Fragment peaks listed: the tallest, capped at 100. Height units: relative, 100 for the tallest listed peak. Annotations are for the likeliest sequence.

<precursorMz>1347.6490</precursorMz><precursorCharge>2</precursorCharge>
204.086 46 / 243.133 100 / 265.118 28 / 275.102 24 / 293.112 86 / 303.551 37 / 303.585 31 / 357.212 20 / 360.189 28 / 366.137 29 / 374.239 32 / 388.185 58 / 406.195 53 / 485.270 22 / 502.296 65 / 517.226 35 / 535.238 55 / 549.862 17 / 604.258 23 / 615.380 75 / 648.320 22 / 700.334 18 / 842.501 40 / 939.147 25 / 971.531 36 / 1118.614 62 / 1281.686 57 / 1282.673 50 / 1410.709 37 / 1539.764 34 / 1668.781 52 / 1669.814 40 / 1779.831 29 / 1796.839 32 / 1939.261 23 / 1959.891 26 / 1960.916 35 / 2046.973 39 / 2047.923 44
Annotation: 374.239 = y3 +NLK; 502.296 = y4 +Q; 615.380 = y5 +I; 842.501 = y7 +NI; 1118.614 = y9 +FE; 1281.686 = y10 +Y; 1410.709 = y11 +E; 1539.764 = y12 +E; 1668.781 = y13 +E; 1796.839 = y14 +Q; 2046.973 = y16 +SY; 293.112 = b2 +EY; 406.195 = b3 +L; 535.238 = b4 +E; 648.320 = b5 +L; 357.212 = y3-NH3; 485.270 = y4-NH3; 1779.831 = y14-NH3; 275.102 = b2-H2O; 388.185 = b3-H2O; 517.226 = b4-H2O; 265.118 = a2; 243.133 = int(LE)
Best match: EYLELSYQEEEYFENIIQNLK
Chance of being right: 0.99
Precursor mass error: +3.2 ppm; Intensity explained: 68%; Cleavages seen: 14 of 20; Protein match: Neprilysin (MME, E1BPL8); Measured neutral mass: 2693.283 Da

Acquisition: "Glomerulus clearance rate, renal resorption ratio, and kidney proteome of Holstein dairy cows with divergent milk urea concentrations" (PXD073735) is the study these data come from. Species: Bos taurus. Sample conditions: strain: German Holstein; material: kidney cortex and medulla; medium: total mixed ration, 15% crude protein. Protease used: trypsin. Data were collected on Q Exactive HF.